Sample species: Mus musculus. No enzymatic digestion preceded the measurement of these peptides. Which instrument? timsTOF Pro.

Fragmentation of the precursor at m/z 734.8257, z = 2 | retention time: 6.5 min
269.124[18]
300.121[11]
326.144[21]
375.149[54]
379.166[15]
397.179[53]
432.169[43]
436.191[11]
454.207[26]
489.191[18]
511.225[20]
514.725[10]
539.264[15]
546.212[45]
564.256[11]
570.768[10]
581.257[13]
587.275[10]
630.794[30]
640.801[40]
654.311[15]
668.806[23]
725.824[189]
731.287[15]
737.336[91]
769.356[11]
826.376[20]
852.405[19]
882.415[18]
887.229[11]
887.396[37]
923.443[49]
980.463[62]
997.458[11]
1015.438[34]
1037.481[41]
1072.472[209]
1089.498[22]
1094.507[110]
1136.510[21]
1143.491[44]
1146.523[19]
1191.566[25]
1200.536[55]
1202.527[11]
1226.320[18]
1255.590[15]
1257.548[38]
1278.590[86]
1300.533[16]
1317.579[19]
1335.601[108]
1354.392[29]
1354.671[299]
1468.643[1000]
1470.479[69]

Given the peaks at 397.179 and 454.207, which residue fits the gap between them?
A gap of 57.028 fits glycine (G), residue mass 57.021.

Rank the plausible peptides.
GGPGGAGGARGGAGGGPSGD, 0.99

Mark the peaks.
* 375.149 = y4+
* 432.169 = y5+
* 489.191 = y6+
* 546.212 = y7+
* 731.287 = y10+
* 887.396 = y11+
* 1015.438 = y13+
* 1072.472 = y14+
* 1143.491 = y15+
* 1200.536 = y16+
* 1257.548 = y17+
* 269.124 = b4+
* 326.144 = b5+
* 397.179 = b6+
* 454.207 = b7+
* 511.225 = b8+
* 852.405 = b12+
* 923.443 = b13+
* 980.463 = b14+
* 1037.481 = b15+
* 1094.507 = b16+
* 1191.566 = b17+
* 1278.590 = b18+
* 1335.601 = b19+
* 997.458 = y13-H2O+
* 668.806 = y18-H2O++
* 379.166 = b6-H2O+
* 436.191 = b7-H2O+
* 564.256 = b9-H2O+
* 587.275 = b17-H2O++
* 630.794 = b18-H2O++
* 1317.579 = b19-H2O+
* 725.824 = precursor-H2O++
* 1468.643 = precursor+

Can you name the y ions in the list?
y4, y5, y6, y7, y10, y11, y13, y14, y15, y16 and y17.

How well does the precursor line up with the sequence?
Error -5.6 ppm vs. calculated m/z 734.8298.

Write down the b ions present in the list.
b4, b5, b6, b7, b8, b12, b13, b14, b15, b16, b17, b18 and b19.

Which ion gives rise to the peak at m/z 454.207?
The ion b7+ gives the peak at m/z 454.207; it corresponds to the first 7 residues (GGPGGAG), charge 1+.